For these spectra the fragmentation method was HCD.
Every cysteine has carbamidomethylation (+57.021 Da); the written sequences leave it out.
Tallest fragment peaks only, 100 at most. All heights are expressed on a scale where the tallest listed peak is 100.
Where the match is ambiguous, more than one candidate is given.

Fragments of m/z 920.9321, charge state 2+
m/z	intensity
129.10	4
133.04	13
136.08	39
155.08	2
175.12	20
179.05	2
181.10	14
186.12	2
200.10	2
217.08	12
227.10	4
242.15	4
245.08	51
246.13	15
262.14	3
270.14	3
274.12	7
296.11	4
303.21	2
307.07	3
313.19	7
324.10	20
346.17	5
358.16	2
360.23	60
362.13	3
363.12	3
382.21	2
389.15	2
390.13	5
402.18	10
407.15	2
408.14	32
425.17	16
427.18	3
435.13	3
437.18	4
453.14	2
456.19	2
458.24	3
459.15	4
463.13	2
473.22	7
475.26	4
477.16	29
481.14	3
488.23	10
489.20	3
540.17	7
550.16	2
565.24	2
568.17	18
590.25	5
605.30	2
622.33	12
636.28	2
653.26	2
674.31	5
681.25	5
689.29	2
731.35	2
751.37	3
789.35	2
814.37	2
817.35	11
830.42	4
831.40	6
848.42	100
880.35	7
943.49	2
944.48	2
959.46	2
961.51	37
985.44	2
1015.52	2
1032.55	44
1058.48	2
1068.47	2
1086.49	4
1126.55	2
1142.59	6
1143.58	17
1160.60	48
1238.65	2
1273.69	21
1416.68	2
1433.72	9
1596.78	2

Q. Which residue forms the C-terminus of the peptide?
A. Arginine, written R.

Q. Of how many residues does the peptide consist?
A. 15 residues in total.

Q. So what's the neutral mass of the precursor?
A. The m/z less the proton mass (1.00728), all multiplied by 2, is 1839.850 Da.

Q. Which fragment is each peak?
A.
133.04,immonium C(cam)
136.08,immonium Y
175.12,y1+
186.12,internal GK
200.10,internal QA
217.08,a2+
227.10,internal PE
242.15,internal IQ
245.08,b2+
246.13,internal CI-CO
274.12,internal CI
296.11,internal YC-CO
303.21,y2+
313.19,internal IQA
324.10,internal YC
360.23,y3+
390.13,b3-H2O+
402.18,internal CIQ
408.14,b3+
435.13,internal EYC-H2O
437.18,internal YCI
453.14,internal EYC
458.24,y4-NH3+
473.22,internal CIQA
475.26,y4+
489.20,internal PEFD
540.17,a4+
550.16,b4-H2O+
565.24,internal YCIQ
568.17,b4+
605.30,y5-NH3+
622.33,y5+
653.26,a5+
674.31,internal PEFDGK
681.25,b5+
751.37,y6+
830.42,y7-H2O+
831.40,y7-NH3+
848.42,y7+
880.35,b7+
943.49,y8-H2O+
944.48,y8-NH3+
961.51,y8+
1015.52,y9-NH3+
1032.55,y9+
1142.59,y10-H2O+
1143.58,y10-NH3+
1160.60,y10+
1273.69,y11+
1433.72,y12+
1596.78,y13+

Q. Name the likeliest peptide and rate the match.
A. DEYCIQALPEFDGKR [very high]

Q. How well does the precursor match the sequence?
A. The calculated m/z comes out at 920.9304, for an error of +1.9 ppm.

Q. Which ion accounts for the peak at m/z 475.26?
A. At m/z 475.26: y4+, corresponding to the last 4 residues (DGKR), charge 1+.

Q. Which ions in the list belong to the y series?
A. y1, y2, y3, y4, y5, y6, y7, y8, y9, y10, y11, y12 and y13.